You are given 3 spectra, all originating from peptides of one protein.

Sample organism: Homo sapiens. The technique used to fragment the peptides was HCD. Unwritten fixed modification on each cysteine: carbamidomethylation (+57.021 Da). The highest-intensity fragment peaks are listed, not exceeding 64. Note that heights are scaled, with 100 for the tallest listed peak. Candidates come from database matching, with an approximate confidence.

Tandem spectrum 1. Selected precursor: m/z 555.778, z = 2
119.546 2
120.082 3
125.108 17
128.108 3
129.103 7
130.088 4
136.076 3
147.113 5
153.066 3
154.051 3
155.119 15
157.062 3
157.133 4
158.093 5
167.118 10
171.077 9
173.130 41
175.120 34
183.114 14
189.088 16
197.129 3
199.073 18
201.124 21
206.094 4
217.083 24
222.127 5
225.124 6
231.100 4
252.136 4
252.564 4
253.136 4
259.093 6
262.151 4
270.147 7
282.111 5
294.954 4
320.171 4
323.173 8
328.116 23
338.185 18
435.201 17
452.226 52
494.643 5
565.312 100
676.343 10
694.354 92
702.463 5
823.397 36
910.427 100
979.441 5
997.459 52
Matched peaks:
910.427 y7
565.312 y4
694.354 y5
997.459 y8
452.226 y3
173.130 a2
823.397 y6
175.120 y1
217.083 int. SE
201.124 b2
199.073 int. SE-H2O
338.185 y2
435.201 y3-NH3
189.088 int. SE-CO
183.114 b2-H2O
676.343 y5-H2O
270.147 b3-H2O
259.093 int. EE
979.441 y8-H2O
158.093 y1-NH3
320.171 y2-H2O
231.100 int. EE-CO
136.076 Imm-Y
Interpretation: LSSEELNYR [confident]

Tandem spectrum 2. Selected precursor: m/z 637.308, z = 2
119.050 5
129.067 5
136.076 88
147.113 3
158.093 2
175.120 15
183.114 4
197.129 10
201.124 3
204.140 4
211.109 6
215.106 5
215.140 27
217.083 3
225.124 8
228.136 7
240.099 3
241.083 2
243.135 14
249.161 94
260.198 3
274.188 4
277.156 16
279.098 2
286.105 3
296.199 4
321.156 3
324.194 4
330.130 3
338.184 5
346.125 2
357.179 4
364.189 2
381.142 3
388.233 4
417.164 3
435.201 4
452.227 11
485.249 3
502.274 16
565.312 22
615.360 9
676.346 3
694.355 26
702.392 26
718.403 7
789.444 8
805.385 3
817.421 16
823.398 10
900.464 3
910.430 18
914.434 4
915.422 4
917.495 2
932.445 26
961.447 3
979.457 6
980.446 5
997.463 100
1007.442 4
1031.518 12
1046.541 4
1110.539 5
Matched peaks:
997.463 y8
249.161 a2
136.076 Imm-Y
215.140 int. EL-CO
694.355 y5
565.312 y4
910.430 y7
277.156 b2
175.120 y1
243.135 int. EL
452.227 y3
823.398 y6
225.124 int. EL-H2O
228.136 int. LN
979.457 y8-H2O
338.184 y2
980.446 y8-NH3
1110.539 y9
183.114 int. LS-H2O
357.179 int. ELN
435.201 y3-NH3
321.156 y2-NH3
805.385 y6-H2O
201.124 int. LS
676.346 y5-H2O
217.083 int. SE
158.093 y1-NH3
364.189 b3
346.125 int. SEE
Interpretation: YLSSEELNYR [confident]

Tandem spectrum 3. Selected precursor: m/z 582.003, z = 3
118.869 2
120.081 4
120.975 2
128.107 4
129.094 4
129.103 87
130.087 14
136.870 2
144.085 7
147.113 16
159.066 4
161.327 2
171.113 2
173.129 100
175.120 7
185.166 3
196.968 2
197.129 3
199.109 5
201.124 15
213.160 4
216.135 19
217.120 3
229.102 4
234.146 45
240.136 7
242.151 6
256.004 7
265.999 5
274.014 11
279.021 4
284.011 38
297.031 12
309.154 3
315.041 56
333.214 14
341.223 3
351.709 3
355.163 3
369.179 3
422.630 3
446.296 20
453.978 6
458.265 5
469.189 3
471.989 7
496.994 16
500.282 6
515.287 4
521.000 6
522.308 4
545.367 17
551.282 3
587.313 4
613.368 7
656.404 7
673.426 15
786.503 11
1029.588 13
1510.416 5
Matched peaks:
173.129 a2
129.103 y1-H2O
234.146 y2
446.296 y4
216.135 y2-H2O
545.367 y5
147.113 y1
201.124 b2
673.426 y6
130.087 y1-NH3
333.214 y3
1029.588 y9
786.503 y7
656.404 y6-NH3
242.151 int. QL
458.265 b4
213.160 int. VL
515.287 int. KEEK
587.313 b5
185.166 int. VL-CO
217.120 y2-NH3
Interpretation: SIKEEKDQLQVLVSK [confident]

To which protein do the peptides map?
Angiopoietin-2 (ANGPT2, O15123).

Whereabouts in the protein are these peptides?
SIKEEKDQLQVLVSK (208-222), YLSSEELNYR (391-400), LSSEELNYR (392-400).

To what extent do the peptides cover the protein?
Together they cover 25 out of 496 residues (5%).